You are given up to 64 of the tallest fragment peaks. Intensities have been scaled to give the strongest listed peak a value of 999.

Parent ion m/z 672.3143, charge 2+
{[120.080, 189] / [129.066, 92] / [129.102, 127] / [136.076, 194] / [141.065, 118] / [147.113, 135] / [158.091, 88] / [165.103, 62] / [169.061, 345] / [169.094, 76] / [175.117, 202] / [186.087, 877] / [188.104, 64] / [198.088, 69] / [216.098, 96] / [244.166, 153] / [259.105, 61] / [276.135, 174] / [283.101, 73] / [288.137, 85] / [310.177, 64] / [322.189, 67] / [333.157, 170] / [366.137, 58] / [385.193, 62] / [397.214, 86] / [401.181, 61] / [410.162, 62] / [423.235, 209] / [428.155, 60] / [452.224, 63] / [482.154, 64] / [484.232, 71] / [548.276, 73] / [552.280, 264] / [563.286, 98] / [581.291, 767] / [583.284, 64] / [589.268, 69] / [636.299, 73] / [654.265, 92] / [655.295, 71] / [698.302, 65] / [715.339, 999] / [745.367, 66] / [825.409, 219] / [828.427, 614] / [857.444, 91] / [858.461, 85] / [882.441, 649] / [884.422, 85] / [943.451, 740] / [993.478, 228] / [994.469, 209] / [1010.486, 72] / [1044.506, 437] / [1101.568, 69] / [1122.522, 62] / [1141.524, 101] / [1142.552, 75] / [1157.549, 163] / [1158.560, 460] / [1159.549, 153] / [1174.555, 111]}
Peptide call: ANNTDIYETFR
Confidence: 99%
Modified residues: none | Calculated mass: 1342.6153 Da | Mass error: -1.0 ppm | Intensity explained: 53% | Neutral mass: 1342.614 Da | Stretches of unproven order: A1-N2
Peak identities:
{[120.080, 189] [imm. F] / [129.066, 92] [?] / [129.102, 127] [?] / [136.076, 194] [imm. Y] / [141.065, 118] [?] / [147.113, 135] [?] / [158.091, 88] [a2] / [165.103, 62] [?] / [169.061, 345] [b2-NH3] / [169.094, 76] [?] / [175.117, 202] [y1] / [186.087, 877] [b2] / [188.104, 64] [int. NT-CO] / [198.088, 69] [int. NT-H2O] / [216.098, 96] [int. NT] / [244.166, 153] [?] / [259.105, 61] [?] / [276.135, 174] [?] / [283.101, 73] [b3-NH3] / [288.137, 85] [?] / [310.177, 64] [?] / [322.189, 67] [y2] / [333.157, 170] [?] / [366.137, 58] [?] / [385.193, 62] [?] / [397.214, 86] [?] / [401.181, 61] [b4] / [410.162, 62] [?] / [423.235, 209] [y3] / [428.155, 60] [?] / [452.224, 63] [?] / [482.154, 64] [?] / [484.232, 71] [?] / [548.276, 73] [?] / [552.280, 264] [y4] / [563.286, 98] [?] / [581.291, 767] [?] / [583.284, 64] [?] / [589.268, 69] [?] / [636.299, 73] [?] / [654.265, 92] [?] / [655.295, 71] [?] / [698.302, 65] [y5-NH3] / [715.339, 999] [y5] / [745.367, 66] [?] / [825.409, 219] [?] / [828.427, 614] [y6] / [857.444, 91] [?] / [858.461, 85] [?] / [882.441, 649] [?] / [884.422, 85] [?] / [943.451, 740] [y7] / [993.478, 228] [?] / [994.469, 209] [?] / [1010.486, 72] [?] / [1044.506, 437] [y8] / [1101.568, 69] [?] / [1122.522, 62] [?] / [1141.524, 101] [y9-NH3] / [1142.552, 75] [?] / [1157.549, 163] [?] / [1158.560, 460] [y9] / [1159.549, 153] [?] / [1174.555, 111] [?]}

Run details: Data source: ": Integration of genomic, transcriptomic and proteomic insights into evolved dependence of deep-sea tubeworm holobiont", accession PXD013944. Metaproteomic profiling of the symbiont-bearing trophosome of a methane-seep tubeworm, integrated with symbiont genome and holobiont transcriptome data, to study host-symbiont interdependence. Trophosome tissue from three individuals served as replicates; there are no experimental treatment groups. Sample conditions: organism: Paraescarpia echinospica with endosymbiont; material: trophosome; setting: deep-sea cold seep. Enzyme: trypsin. The spectra were recorded on LTQ Orbitrap.